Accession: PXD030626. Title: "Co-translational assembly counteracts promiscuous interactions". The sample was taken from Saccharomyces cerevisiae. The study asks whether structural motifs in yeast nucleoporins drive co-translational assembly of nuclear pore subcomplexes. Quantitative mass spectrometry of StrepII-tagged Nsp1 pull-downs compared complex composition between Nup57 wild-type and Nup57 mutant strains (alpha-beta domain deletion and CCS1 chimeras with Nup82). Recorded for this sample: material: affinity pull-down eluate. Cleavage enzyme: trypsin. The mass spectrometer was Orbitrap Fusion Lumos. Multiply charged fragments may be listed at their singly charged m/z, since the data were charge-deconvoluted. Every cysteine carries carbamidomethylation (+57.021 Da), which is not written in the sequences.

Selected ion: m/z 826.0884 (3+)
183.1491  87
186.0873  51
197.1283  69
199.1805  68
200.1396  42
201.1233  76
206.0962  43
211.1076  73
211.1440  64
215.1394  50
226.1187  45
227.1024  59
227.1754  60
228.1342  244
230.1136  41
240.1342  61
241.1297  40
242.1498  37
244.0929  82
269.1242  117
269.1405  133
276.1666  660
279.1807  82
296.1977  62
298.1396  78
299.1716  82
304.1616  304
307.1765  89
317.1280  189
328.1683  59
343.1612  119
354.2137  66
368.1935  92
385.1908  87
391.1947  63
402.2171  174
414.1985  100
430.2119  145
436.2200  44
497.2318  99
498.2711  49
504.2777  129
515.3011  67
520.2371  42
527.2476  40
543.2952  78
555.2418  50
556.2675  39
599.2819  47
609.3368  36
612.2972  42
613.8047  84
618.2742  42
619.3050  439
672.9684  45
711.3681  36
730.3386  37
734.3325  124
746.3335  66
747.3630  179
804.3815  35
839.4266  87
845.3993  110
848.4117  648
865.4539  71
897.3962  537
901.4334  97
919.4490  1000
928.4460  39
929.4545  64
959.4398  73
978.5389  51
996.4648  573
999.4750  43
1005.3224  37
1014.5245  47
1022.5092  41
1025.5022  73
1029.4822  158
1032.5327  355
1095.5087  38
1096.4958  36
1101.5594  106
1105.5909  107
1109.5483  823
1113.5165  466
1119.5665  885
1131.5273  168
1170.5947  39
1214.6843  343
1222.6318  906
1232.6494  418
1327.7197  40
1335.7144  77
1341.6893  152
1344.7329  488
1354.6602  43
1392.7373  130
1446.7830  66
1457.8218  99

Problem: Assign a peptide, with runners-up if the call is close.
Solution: VQDATSSGVNATLLSLATQDIDTR
Assignment confidence: 0.99
Alternatives: none

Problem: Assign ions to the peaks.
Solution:
- internal NA, 186.0873
- internal TL-H2O, 197.1283
- internal LL-CO, 199.1805
- a2, 200.1396
- internal LS, 201.1233
- b2-NH3, 211.1076
- internal TL, 215.1394
- internal LL, 227.1754
- b2, 228.1342
- internal TQ, 230.1136
- internal QD, 244.0929
- y2, 276.1666
- b3, 343.1612
- y3, 391.1947
- b4, 414.1985
- b5-H2O, 497.2318
- y4, 504.2777
- y5, 619.3050
- y6-NH3, 730.3386
- b8, 746.3335
- y6, 747.3630
- b9, 845.3993
- y7, 848.4117
- y8-H2O, 901.4334
- y8, 919.4490
- b10, 959.4398
- y9-H2O, 1014.5245
- y9, 1032.5327
- y10-H2O, 1101.5594
- b12-H2O, 1113.5165
- y10, 1119.5665
- b12, 1131.5273
- y11, 1232.6494
- y12-H2O, 1327.7197
- y13, 1446.7830

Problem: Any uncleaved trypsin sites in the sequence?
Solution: There are none.

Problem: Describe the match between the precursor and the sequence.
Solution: From the calculated m/z, 826.0890, an error of -0.8 ppm follows.

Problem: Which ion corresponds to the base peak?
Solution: Identity of m/z 919.4490: y8 - the last 8 residues (ATQDIDTR), charge 1+.